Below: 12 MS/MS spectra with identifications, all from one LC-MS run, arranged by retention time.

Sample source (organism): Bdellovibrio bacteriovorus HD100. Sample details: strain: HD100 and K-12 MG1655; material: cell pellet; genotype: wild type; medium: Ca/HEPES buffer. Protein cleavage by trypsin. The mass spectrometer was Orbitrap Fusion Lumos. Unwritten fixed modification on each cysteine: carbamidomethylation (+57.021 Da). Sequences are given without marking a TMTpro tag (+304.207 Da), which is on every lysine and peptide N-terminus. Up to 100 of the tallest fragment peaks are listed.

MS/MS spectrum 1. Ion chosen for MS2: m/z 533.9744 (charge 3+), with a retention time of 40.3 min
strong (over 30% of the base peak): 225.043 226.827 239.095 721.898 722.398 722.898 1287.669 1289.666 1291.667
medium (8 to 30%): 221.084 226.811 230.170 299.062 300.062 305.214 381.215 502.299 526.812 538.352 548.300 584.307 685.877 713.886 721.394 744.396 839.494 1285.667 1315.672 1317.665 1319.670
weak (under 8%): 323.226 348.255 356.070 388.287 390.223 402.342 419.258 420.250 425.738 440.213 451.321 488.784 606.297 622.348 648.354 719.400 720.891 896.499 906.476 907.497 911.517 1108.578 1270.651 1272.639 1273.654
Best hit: NEGRPGFSK
How sure: fairly high
Mods: only the fixed ones
Fragment annotation:
| m/z | ion |
|---|---|
| 526.81 | y7++ |
| 839.49 | y5+ |
| 381.22 | b4++ |
| 538.35 | y2+ |
| 548.30 | b2+ |
| 744.40 | b4-NH3+ |
| 305.21 | tag ion |
| 451.32 | y1+ |
| 420.25 | y5++ |
| 419.26 | b1+ |

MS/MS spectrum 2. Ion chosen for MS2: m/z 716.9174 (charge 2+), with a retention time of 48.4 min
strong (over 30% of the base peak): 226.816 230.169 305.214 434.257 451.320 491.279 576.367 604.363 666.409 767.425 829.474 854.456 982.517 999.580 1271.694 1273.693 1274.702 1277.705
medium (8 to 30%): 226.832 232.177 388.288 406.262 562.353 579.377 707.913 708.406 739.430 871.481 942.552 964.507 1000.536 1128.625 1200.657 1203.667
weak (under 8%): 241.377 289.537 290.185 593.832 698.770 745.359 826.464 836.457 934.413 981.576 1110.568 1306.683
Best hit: EGLYSQK
How sure: high
Mods: only the fixed ones
Fragment annotation:
| m/z | ion |
|---|---|
| 666.41 | y3+ |
| 604.36 | b3+ |
| 451.32 | y1+ |
| 767.43 | b4+ |
| 999.58 | y6+ |
| 434.26 | b1+ |
| 491.28 | b2+ |
| 829.47 | y4+ |
| 576.37 | a3+ |
| 305.21 | tag ion |
| 854.46 | b5+ |
| 982.52 | b6+ |
| 579.38 | y2+ |
| 739.43 | a4+ |
| 708.41 | parent-NH3++ |
| 942.55 | y5+ |
| 406.26 | a1+ |
| 707.91 | parent-H2O++ |
| 562.35 | y2-NH3+ |
| 964.51 | b6-H2O+ |
| 826.46 | a5+ |
| 981.58 | y6-H2O+ |

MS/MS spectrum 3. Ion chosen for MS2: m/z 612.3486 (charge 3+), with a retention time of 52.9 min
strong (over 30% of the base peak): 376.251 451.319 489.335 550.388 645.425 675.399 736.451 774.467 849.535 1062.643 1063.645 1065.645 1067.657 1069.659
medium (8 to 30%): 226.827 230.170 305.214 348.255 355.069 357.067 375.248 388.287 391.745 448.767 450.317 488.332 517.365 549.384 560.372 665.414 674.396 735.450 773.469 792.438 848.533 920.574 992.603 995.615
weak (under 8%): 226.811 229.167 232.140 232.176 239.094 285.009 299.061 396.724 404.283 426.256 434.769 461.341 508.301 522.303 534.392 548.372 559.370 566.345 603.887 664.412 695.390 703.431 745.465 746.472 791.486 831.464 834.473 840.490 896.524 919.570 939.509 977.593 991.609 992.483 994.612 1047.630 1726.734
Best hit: VIQHNFPEDK
How sure: fairly high
Mods: only the fixed ones
Fragment annotation:
| m/z | ion |
|---|---|
| 451.32 | y1+ |
| 645.43 | b3+ |
| 792.44 | y4+ |
| 448.77 | b5++ |
| 305.21 | tag ion |
| 391.75 | b4++ |
| 517.37 | b2+ |
| 404.28 | b1+ |
| 566.35 | y2+ |
| 396.72 | y4++ |
| 695.39 | y3+ |
| 939.51 | y5+ |
| 522.30 | b6++ |
| 896.52 | b5+ |

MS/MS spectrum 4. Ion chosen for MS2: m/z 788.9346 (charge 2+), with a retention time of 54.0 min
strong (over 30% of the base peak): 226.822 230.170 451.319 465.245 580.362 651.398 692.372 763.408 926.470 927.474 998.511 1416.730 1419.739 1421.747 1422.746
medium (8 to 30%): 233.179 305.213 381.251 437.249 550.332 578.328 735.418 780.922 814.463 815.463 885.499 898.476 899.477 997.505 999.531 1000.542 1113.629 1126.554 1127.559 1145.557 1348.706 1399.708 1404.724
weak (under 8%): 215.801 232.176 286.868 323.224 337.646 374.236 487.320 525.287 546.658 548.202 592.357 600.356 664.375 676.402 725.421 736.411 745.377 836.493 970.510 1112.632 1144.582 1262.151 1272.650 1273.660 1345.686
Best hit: CLNAYAEK
How sure: high
Mods: only the fixed ones
Fragment annotation:
| m/z | ion |
|---|---|
| 451.32 | y1+ |
| 465.25 | b1+ |
| 692.37 | b3+ |
| 763.41 | b4+ |
| 651.40 | y3+ |
| 580.36 | y2+ |
| 926.47 | b5+ |
| 1127.56 | b7+ M+1 |
| 997.51 | b6+ |
| 305.21 | tag ion |
| 814.46 | y4+ |
| 578.33 | b2+ |
| 437.25 | a1+ |
| 1126.55 | b7+ |
| 885.50 | y5+ |
| 898.48 | a5+ |
| 735.42 | a4+ |
| 550.33 | a2+ |
| 664.38 | a3+ |
| 1112.63 | y7+ |

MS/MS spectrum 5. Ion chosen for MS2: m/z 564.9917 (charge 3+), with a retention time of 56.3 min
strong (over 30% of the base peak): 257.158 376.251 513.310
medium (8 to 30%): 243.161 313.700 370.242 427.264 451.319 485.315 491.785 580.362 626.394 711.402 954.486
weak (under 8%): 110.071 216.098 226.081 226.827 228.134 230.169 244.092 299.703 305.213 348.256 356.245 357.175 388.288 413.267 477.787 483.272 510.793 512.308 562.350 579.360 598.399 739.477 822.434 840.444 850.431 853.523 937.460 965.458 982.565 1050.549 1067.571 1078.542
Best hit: AHILNEMEK
How sure: high
Mods: only the fixed ones
Fragment annotation:
| m/z | ion |
|---|---|
| 513.31 | b2+ |
| 257.16 | b2++ |
| 376.25 | b1+ |
| 580.36 | y2+ |
| 313.70 | b3++ |
| 451.32 | y1+ |
| 711.40 | y3+ |
| 427.26 | b5++ |
| 491.79 | b6++ |
| 626.39 | b3+ |
| 485.32 | a2+ |
| 954.49 | y5+ |
| 370.24 | b4++ |
| 840.44 | y4+ |
| 110.07 | immonium H |
| 562.35 | y2-H2O+ |
| 598.40 | a3+ |
| 483.27 | b6-NH3++ |
| 822.43 | y4-H2O+ |
| 739.48 | b4+ |
| 305.21 | tag ion |
| 244.09 | internal NE |
| 1067.57 | y6+ |
| 348.26 | a1+ |
| 228.13 | internal LN |
| 357.18 | internal LNE |
| 937.46 | y5-NH3+ |
| 226.08 | internal NE-H2O |
| 216.10 | internal NE-CO |
| 1050.55 | y6-NH3+ |
| 853.52 | b5+ |
| 982.57 | b6+ |

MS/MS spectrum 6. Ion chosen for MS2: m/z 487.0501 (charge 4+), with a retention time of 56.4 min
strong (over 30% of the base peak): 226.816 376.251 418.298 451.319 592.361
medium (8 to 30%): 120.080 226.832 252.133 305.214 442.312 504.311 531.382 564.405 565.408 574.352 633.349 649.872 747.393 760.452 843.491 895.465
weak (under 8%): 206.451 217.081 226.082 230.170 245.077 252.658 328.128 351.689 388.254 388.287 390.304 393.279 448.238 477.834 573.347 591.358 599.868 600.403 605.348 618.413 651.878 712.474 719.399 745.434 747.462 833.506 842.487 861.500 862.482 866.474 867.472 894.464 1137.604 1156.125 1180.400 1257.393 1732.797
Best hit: ILSEDEAKK
How sure: high
Mods: only the fixed ones
Fragment annotation:
| m/z | ion |
|---|---|
| 451.32 | y1+ |
| 418.30 | b1+ |
| 531.38 | b2+ |
| 305.21 | tag ion |
| 442.31 | y2++ |
| 477.83 | y3++ |
| 390.30 | a1+ |
| 600.40 | b3-H2O+ |
| 599.87 | y5++ |
| 618.41 | b3+ |
| 862.48 | b5+ |
| 591.36 | y5-NH3++ |
| 747.46 | b4+ |

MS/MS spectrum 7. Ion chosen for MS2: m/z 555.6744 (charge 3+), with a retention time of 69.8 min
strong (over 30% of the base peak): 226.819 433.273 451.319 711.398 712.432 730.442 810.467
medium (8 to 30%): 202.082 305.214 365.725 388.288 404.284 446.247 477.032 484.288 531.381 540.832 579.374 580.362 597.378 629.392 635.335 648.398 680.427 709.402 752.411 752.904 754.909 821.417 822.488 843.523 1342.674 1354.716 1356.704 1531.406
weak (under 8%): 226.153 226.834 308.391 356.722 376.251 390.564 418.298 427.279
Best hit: GAPVTLIEEK
How sure: high
Mods: only the fixed ones
Fragment annotation:
| m/z | ion |
|---|---|
| 451.32 | y1+ |
| 712.43 | b5-H2O+ |
| 433.27 | b2+ |
| 730.44 | b5+ |
| 709.40 | y3+ |
| 843.52 | b6+ |
| 629.39 | b4+ |
| 305.21 | tag ion |
| 580.36 | y2+ |
| 822.49 | y4+ |

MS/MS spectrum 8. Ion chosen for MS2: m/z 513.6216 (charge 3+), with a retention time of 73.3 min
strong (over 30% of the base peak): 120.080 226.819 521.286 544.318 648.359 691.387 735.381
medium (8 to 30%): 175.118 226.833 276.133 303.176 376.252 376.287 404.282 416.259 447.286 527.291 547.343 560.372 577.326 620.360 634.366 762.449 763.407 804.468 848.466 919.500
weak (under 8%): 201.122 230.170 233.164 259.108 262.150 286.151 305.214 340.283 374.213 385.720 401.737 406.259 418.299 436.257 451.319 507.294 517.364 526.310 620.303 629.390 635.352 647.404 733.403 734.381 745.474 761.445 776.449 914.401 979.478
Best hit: TDVDLFQLQR
How sure: high
Mods: only the fixed ones
Fragment annotation:
| m/z | ion |
|---|---|
| 735.38 | b4+ |
| 521.29 | b2+ |
| 691.39 | y5+ |
| 120.08 | immonium F |
| 544.32 | y4+ |
| 416.26 | y3+ |
| 175.12 | y1+ |
| 620.36 | b3+ |
| 848.47 | b5+ |
| 303.18 | y2+ |
| 919.50 | y7+ |
| 527.29 | y4-NH3+ |
| 276.13 | internal FQ |
| 804.47 | y6+ |
| 406.26 | b1+ |
| 305.21 | tag ion |
| 286.15 | y2-NH3+ |
| 526.31 | y4-H2O+ |
Likely also present: AALSEELFQAR (3+, m/z 513.62): y3+ 374.21, b2+ 447.29, b3+ 560.37, y5+ 634.37, b4+ 647.40, y6+ 763.41, b5+ 776.45, y8+ 979.48

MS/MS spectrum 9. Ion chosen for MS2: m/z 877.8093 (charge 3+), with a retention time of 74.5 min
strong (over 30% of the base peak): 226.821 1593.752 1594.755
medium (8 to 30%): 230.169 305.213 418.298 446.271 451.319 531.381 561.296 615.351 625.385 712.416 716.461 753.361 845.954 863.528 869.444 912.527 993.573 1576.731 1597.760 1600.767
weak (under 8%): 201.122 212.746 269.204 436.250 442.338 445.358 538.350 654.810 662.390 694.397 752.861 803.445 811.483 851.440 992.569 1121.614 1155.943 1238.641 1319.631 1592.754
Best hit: IIGQFEENNDGVVTVSSSK
How sure: high
Mods: only the fixed ones
Fragment annotation:
| m/z | ion |
|---|---|
| 712.42 | y4+ |
| 716.46 | b4+ |
| 451.32 | y1+ |
| 418.30 | b1+ |
| 912.53 | y6+ |
| 531.38 | b2+ |
| 863.53 | b5+ |
| 305.21 | tag ion |
| 625.39 | y3+ |
| 1121.61 | b7+ |
| 992.57 | b6+ |
| 538.35 | y2+ |
| 811.48 | y5+ |
| 694.40 | y4-H2O+ |

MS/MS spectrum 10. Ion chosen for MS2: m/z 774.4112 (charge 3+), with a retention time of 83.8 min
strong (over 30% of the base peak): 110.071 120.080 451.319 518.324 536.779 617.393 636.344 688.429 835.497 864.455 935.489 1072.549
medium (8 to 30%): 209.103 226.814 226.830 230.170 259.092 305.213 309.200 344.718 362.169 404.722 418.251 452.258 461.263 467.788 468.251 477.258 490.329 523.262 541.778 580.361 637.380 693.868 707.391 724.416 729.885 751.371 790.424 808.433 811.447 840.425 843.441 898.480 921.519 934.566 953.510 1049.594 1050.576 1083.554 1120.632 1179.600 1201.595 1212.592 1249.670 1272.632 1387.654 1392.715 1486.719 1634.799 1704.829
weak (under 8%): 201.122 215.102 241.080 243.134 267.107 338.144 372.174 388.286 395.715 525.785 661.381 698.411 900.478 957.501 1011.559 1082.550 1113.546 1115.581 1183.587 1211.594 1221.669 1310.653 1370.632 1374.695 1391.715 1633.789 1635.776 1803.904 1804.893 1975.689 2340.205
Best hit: GGVVAFVDAEHALDINYAR
How sure: high
Mods: only the fixed ones
Fragment annotation:
| m/z | ion |
|---|---|
| 688.43 | b5+ |
| 935.49 | y8+ |
| 617.39 | b4+ |
| 636.34 | y5+ |
| 864.46 | y7+ |
| 518.32 | b3+ |
| 835.50 | b6+ |
| 1072.55 | y9+ |
| 120.08 | immonium F |
| 110.07 | immonium H |
| 536.78 | y9++ |
| 751.37 | y6+ |
| 1387.65 | y12+ |
| 1249.67 | b10+ |
| 1049.59 | b8+ |
| 693.87 | b11++ |
| 1272.63 | y11+ |
| 1201.60 | y10+ |
| 843.44 | b14++ |
| 1486.72 | y13+ |
| 468.25 | y8++ |
| 1120.63 | b9+ |
| 305.21 | tag ion |
| 490.33 | a3+ |
| 934.57 | b7+ |
| 362.17 | internal FVD |
| 523.26 | y4+ |
| 1634.80 | y14+ M+1 |
| 209.10 | internal HA |
| 1704.83 | y15+ |
| 338.14 | internal AEH |
| 267.11 | internal EH |
| 1633.79 | y14+ |
| 1804.89 | y16+ M+1 |
| 1221.67 | a10+ |
| 215.10 | internal VD |
| 1183.59 | y10-H2O+ |
| 1803.90 | y16+ |
| 1370.63 | y12-NH3+ |

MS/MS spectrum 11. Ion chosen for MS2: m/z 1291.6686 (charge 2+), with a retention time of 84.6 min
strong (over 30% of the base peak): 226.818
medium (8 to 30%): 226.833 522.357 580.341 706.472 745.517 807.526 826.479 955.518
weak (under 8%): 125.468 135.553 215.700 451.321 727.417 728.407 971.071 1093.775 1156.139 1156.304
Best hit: GFAFVEMSTDDEAATAIAK
How sure: fairly high
Mods: only the fixed ones
Fragment annotation:
| m/z | ion |
|---|---|
| 522.36 | y2+ |
| 955.52 | b6+ |
| 826.48 | b5+ |
| 580.34 | b3+ |
| 706.47 | y4+ |
| 807.53 | y5+ |
| 727.42 | b4+ |
| 451.32 | y1+ |

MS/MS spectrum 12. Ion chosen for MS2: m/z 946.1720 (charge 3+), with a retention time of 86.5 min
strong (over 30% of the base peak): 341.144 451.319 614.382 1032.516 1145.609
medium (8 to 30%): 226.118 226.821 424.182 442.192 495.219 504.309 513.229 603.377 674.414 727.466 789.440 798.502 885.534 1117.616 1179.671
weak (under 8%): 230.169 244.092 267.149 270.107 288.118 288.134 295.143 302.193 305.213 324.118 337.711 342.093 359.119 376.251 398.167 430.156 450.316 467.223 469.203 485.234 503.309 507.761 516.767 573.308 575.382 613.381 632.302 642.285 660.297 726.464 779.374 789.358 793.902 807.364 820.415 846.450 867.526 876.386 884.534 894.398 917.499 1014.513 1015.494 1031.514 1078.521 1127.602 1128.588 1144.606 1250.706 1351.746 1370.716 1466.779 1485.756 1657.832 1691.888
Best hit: AQVADQDIPQDTAFFSALYK
How sure: high
Mods: only the fixed ones
Fragment annotation:
| m/z | ion |
|---|---|
| 1145.61 | b8+ |
| 1032.52 | b7+ |
| 614.38 | y2+ |
| 451.32 | y1+ |
| 341.14 | internal PQD |
| 727.47 | y3+ |
| 885.53 | y5+ |
| 603.38 | b3+ |
| 789.44 | b5+ |
| 674.41 | b4+ |
| 798.50 | y4+ |
| 504.31 | b2+ |
| 513.23 | internal PQDTA |
| 442.19 | internal PQDT |
| 226.12 | internal PQ |
| 1179.67 | y7+ |
| 1117.62 | a8+ |
| 660.30 | internal PQDTAF |
| 917.50 | b6+ |
| 376.25 | b1+ |
| 244.09 | internal DQ |
| 359.12 | internal DQD |
| 1691.89 | y12+ |
| 846.45 | y12++ |
| 1250.71 | y8+ |
| 305.21 | tag ion |
| 575.38 | a3+ |
| 1128.59 | b8-NH3+ |
| 430.16 | internal ADQD |
| 1466.78 | y10+ |
| 1015.49 | b7-NH3+ |
| 1127.60 | b8-H2O+ |
| 1657.83 | b13+ |
| 1351.75 | y9+ |
| 270.11 | internal DTA-H2O |
| 867.53 | y5-H2O+ |
| 1014.51 | b7-H2O+ |
| 288.12 | internal DTA |
| 267.15 | internal FF-CO |
| 295.14 | internal FF |
| 1485.76 | b11+ |
| 1370.72 | b10+ |